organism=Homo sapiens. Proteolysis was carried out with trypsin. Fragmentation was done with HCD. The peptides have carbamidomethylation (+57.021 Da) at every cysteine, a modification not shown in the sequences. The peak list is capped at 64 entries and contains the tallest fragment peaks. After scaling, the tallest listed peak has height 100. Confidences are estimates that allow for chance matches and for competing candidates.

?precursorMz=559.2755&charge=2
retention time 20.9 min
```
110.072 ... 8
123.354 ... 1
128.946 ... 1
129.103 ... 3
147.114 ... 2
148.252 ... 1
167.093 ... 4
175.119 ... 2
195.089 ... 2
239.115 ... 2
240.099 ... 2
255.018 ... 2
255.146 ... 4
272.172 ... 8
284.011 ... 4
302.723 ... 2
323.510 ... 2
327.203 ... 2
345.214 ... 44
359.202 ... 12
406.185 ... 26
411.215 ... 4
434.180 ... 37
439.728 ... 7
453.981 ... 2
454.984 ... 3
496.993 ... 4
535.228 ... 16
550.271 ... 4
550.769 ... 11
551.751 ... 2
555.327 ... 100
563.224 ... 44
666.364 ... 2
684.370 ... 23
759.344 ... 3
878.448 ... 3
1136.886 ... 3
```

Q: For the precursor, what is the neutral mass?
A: It comes to 1116.536 Da, via (m/z − 1.00728) × 2.

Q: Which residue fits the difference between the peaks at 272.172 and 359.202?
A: The two peaks differ by 87.030; this matches serine (S), residue mass 87.032.

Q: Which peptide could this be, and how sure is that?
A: (-17.03)-QQGHEPVSPR
Match probability: 0.99

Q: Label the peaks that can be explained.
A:
- imm. H, 110.072
- int GH-CO, 167.093
- y1, 175.119
- int GH, 195.089
- b2, 240.099
- y2-NH3, 255.146
- y2, 272.172
- y3, 359.202
- a4, 406.185
- y7++, 411.215
- b4, 434.180
- y8++, 439.728
- a5, 535.228
- p-H2O++, 550.271
- y5, 555.327
- b5, 563.224
- y6-H2O, 666.364
- y6, 684.370
- b7, 759.344
- y8, 878.448